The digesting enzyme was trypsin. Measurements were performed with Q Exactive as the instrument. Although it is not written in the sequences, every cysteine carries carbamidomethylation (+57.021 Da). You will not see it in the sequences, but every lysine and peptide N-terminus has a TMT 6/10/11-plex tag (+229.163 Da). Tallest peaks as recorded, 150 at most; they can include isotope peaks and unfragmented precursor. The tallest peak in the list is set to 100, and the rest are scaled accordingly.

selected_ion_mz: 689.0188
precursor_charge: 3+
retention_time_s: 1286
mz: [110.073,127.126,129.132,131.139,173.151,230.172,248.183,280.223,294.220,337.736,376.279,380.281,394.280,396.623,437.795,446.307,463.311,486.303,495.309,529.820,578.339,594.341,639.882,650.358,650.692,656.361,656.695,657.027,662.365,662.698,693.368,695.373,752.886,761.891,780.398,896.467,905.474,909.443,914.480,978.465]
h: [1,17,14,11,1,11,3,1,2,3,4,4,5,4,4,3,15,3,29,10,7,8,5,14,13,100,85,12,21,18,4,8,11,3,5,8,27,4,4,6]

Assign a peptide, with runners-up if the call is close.
KSLSDS[Phospho]ESDDSK
Probability correct: 98%

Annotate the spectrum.
376.279 → y1 +K
463.311 → y2 +S
578.339 → y3 +D
693.368 → y4 +D
780.398 → y5 +S
909.443 → y6 +E
294.220 → b1 2+ +K
337.736 → b2 2+ +S
394.280 → b3 2+ +L
437.795 → b4 2+ +S
495.309 → b5 2+ +D
978.465 → y7-H3PO4
486.303 → b5-H2O 2+
529.820 → b6-H3PO4 2+
594.341 → b7-H3PO4 2+
695.373 → b9-H3PO4 2+
752.886 → b10-H3PO4 2+
656.361 → prec-H3PO4 3+
230.172 → whole tag
127.126 → tag reporter
129.132 → tag reporter
131.139 → tag reporter
656.695 → prec-H3PO4 3+ iso1
657.027 → prec-H3PO4 3+ iso2